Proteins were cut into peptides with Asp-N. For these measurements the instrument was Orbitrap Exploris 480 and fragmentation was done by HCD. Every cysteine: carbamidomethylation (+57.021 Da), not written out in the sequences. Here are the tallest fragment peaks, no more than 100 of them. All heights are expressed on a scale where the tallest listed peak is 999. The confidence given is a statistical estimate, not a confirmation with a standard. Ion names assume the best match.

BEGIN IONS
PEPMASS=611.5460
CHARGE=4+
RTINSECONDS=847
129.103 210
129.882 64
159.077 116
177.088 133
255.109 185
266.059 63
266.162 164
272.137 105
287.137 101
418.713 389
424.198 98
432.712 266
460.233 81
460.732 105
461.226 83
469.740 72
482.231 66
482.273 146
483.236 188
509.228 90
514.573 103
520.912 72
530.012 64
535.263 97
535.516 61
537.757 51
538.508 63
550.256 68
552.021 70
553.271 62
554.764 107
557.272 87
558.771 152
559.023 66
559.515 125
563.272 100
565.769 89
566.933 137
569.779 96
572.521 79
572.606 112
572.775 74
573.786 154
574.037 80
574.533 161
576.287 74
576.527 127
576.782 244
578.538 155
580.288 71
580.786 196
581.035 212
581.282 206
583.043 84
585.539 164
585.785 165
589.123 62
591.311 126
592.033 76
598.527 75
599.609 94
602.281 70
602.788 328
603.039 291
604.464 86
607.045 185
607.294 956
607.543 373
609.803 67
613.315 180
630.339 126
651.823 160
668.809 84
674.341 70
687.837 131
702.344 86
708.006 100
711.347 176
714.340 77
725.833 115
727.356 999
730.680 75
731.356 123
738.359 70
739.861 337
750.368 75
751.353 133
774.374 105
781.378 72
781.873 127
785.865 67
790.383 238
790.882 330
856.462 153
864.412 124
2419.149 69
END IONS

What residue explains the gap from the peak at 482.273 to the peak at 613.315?
Gap 131.042: methionine (M), residue mass 131.040.

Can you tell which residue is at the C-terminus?
S, serine.

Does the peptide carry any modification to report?
No, there is none to report.

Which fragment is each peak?
- y2 +AS, 177.09
- y6, 591.31
- y8 +KH, 856.46
- y13^2+, 711.35
- y14^2+ +G, 739.86
- y15^2+ +T, 790.38
- b2 +DR, 272.14
- b4 +PL, 482.27
- b5 +M, 613.32
- b6 +N, 727.36
- b7 +H, 864.41
- b7^2+, 432.71
- b8^2+ +T, 483.24
- b12^2+, 668.81
- b13^2+ +N, 725.83
- b15^3+ +HK, 572.61
- y2-H2O, 159.08
- y3-H2O, 287.14
- y11-NH3^2+, 609.80
- y13-H2O^2+, 702.34
- y15-H2O^2+, 781.38
- y15-NH3^2+, 781.87
- b2-NH3, 255.11
- b7-NH3^2+, 424.20
- parent-H2O^4+, 607.05
- parent-NH3^4+, 607.29
- internal HK, 266.16
- parent-NH3^4+ M+1, 607.54
- y15^2+ M+1, 790.88

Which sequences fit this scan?
1. DRPLMNHTGGEQNHKHKTGQAS, 99%

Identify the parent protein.
Bifunctional UDP-N-acetylglucosamine transferase and deubiquitinase ALG13 (LOC113500182, A0A7E5W7U2), residues 669 to 690.

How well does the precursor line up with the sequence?
Error -0.9 ppm vs. calculated m/z 611.5465.